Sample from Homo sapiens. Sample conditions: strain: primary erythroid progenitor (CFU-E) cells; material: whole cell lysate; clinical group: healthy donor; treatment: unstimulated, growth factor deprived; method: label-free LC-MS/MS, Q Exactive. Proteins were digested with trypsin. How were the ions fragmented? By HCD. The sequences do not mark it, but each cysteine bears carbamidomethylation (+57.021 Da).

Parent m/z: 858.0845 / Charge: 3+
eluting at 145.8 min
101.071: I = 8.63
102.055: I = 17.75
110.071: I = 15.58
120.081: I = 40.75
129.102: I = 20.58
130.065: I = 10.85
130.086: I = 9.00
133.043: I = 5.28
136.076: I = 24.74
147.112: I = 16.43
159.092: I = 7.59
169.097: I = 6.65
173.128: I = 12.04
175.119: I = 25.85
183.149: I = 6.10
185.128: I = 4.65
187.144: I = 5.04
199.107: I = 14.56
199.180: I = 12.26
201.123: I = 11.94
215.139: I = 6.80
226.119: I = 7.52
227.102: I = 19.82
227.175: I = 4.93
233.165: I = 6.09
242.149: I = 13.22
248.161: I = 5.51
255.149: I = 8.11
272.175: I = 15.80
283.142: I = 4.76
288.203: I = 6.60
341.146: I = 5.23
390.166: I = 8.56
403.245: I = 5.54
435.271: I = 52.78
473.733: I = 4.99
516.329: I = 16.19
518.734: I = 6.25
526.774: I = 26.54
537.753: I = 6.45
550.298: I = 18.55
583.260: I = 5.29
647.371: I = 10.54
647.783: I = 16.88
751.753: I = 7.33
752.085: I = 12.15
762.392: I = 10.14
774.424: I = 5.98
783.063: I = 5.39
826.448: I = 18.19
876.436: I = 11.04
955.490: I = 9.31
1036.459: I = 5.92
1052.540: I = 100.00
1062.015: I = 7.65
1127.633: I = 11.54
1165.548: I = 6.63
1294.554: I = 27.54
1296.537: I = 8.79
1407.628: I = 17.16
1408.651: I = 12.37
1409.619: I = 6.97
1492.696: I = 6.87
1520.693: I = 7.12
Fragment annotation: 102.055 -> E immonium | 120.081 -> b(2)-NH3^2 | 133.043 -> C(cam) immonium | 136.076 -> Y immonium | 175.119 -> y(1) | 199.107 -> internal-PE-CO | 199.180 -> internal-LI-CO | 227.102 -> internal-PE | 227.175 -> internal-LI | 288.203 -> y(2) | 390.166 -> internal-PEY | 403.245 -> b(3) | 435.271 -> y(3) | 516.329 -> b(4) | 518.734 -> b(8)^2 | 526.774 -> y(8)^2 | 550.298 -> y(4) | 583.260 -> b(9)^2 | 647.371 -> b(5) | 647.783 -> b(10)^2 | 762.392 -> b(6) | 826.448 -> y(6) | 876.436 -> b(7) | 955.490 -> y(7) | 1036.459 -> b(8) | 1052.540 -> y(8) | 1294.554 -> b(10) | 1407.628 -> b(11)
Best candidate: RVFIMDNCEELIPEYLN[Deamidated]FIR, probability 0.90
Modifications: deamidation on N17
Calculated mass: 2571.2502 Da
Precursor mass error: -7.2 ppm
Matched intensity: 63%
Bond coverage: 16 of 19
Measured neutral mass: 2571.232 Da
Stretches of unproven order: R1-F3, Y15-L16